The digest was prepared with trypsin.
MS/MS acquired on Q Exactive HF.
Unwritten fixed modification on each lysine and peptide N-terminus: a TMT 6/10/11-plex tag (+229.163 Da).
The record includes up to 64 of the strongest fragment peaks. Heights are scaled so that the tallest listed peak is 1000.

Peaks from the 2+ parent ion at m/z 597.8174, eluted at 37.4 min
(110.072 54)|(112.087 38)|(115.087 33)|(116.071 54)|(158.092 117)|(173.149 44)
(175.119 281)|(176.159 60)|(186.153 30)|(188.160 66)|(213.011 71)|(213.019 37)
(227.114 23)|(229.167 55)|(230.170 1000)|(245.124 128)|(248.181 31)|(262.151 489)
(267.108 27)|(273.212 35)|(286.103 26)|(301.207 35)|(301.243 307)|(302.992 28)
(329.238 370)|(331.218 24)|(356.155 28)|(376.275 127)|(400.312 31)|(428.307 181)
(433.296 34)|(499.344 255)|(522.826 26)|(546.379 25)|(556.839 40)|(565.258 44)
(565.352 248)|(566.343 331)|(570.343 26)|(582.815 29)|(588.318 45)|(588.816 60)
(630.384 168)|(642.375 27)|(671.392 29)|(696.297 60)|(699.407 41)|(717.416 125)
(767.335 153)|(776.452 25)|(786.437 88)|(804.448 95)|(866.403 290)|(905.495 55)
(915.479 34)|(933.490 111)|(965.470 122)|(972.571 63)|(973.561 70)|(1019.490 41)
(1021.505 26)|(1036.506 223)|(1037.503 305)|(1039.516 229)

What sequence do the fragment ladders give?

Precursor record: m/z 597.8174 | charge 2+ | neutral mass 1193.620 Da.

y series (read from the C-terminus; start 19.018, water plus a proton):
y1 175.119: +156.101 = R
y2 262.151: +87.032 = S
y 565.258: +303.107 = residues not identified by this step
y 696.297: +131.039 = M
y 767.335: +71.038 = A
y 866.403: +99.068 = V
Last y ion to MH+: 328.22 = V with the terminal +229.16

b-ion ladder, read starting at the N-terminus, from a single proton (1.007):
b1 329.238: +328.231 = V with the terminal +229.16
b2 428.307: +99.069 = V
b3 499.344: +71.037 = A
b4 630.384: +131.040 = M
b5 717.416: +87.032 = S
b6 804.448: +87.032 = S
b7 933.490: +129.042 = E
What is left from the last b ion to MH+ less water: 243.13 = possibly R + S (order not shown)

The matched sequence, VVAMSSESR, has a theoretical mass of 1193.628 Da.

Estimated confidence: secure, 99%
Ions assigned: imm(R-NH3) 112.087, y1-NH3 158.092, y1 175.119, whole tag 230.170, y2-NH3 245.124, y2 262.151, a1 301.243, b1 329.238, a2 400.312, b2 428.307, b3 499.344, y5 565.258, prec-H2O++ 588.816, b4 630.384, y6 696.297, b5-H2O 699.407, b5 717.416, y7 767.335, a6 776.452, b6-H2O 786.437, b6 804.448, y8 866.403, a7 905.495, b7-H2O 915.479, b7 933.490